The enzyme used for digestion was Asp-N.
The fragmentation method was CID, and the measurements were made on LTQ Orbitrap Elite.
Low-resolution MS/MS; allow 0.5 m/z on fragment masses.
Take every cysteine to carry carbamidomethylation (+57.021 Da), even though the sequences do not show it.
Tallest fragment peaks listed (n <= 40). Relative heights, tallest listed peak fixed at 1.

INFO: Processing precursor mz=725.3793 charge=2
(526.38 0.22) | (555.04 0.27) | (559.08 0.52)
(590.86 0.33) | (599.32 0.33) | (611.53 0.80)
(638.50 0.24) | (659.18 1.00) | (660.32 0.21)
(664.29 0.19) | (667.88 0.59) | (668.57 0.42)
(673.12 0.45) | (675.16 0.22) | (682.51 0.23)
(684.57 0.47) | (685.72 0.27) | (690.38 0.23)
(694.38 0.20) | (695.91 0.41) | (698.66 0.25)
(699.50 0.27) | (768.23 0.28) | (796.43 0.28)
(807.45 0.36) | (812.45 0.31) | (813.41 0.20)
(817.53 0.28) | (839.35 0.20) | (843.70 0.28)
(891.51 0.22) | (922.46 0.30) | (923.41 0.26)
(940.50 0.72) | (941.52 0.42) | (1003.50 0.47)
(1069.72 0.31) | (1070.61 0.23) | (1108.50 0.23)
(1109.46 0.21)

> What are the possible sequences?
DILWRQKEQFS [secure]

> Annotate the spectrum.
555.04: y(8)^2; 599.32: b(9)^2; 611.53: y(9)^2; 667.88: y(10)^2; 812.45: b(6); 813.41: b(6) M+1; 922.46: y(7); 940.50: b(7); 941.52: b(7) M+1; 1069.72: b(8); 1070.61: b(8) M+1; 1108.50: y(8)

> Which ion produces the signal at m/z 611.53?
That's y(9)^2 at m/z 611.53, in other words the last 9 residues (LWRQKEQFS), charge 2+.

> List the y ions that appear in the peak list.
y7, y8, y9 and y10.

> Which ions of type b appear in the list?
b6, b7, b8 and b9.